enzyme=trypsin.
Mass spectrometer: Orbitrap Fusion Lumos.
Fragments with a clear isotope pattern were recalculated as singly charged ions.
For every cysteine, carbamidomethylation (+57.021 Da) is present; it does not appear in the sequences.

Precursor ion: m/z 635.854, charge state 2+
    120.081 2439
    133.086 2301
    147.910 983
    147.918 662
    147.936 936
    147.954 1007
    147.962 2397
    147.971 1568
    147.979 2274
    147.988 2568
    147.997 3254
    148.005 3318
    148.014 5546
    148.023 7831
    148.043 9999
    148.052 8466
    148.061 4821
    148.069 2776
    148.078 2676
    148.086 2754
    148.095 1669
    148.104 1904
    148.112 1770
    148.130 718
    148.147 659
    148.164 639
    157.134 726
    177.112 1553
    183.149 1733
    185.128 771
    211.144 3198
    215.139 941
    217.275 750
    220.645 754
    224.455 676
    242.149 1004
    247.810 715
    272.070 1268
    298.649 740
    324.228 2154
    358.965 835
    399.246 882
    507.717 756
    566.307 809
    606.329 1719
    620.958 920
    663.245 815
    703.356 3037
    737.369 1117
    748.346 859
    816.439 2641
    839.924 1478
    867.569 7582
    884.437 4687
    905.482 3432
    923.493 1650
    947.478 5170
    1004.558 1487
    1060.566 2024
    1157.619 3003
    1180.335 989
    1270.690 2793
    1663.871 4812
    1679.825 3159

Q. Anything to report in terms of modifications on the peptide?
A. Yes. The peptide carries the following: a heavy SILAC label on R10.

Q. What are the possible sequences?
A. LPLMIFANWR(+10) (near certain)

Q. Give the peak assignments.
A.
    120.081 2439 F immonium
    133.086 2301 none
    147.910 983 none
    147.918 662 none
    147.936 936 none
    147.954 1007 none
    147.962 2397 none
    147.971 1568 none
    147.979 2274 none
    147.988 2568 none
    147.997 3254 none
    148.005 3318 none
    148.014 5546 none
    148.023 7831 none
    148.043 9999 none
    148.052 8466 none
    148.061 4821 none
    148.069 2776 none
    148.078 2676 none
    148.086 2754 none
    148.095 1669 none
    148.104 1904 none
    148.112 1770 none
    148.130 718 none
    148.147 659 none
    148.164 639 none
    157.134 726 none
    177.112 1553 none
    183.149 1733 a2
    185.128 771 y1
    211.144 3198 b2
    215.139 941 none
    217.275 750 none
    220.645 754 none
    224.455 676 none
    242.149 1004 none
    247.810 715 none
    272.070 1268 none
    298.649 740 none
    324.228 2154 b3
    358.965 835 none
    399.246 882 none
    507.717 756 none
    566.307 809 none
    606.329 1719 none
    620.958 920 none
    663.245 815 none
    703.356 3037 y5
    737.369 1117 none
    748.346 859 none
    816.439 2641 y6
    839.924 1478 none
    867.569 7582 none
    884.437 4687 none
    905.482 3432 none
    923.493 1650 none
    947.478 5170 y7
    1004.558 1487 none
    1060.566 2024 y8
    1157.619 3003 y9
    1180.335 989 none
    1270.690 2793 none
    1663.871 4812 none
    1679.825 3159 none

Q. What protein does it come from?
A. Acetyl-CoA carboxylase 2 (ACACB, O00763), residues 2149 to 2158.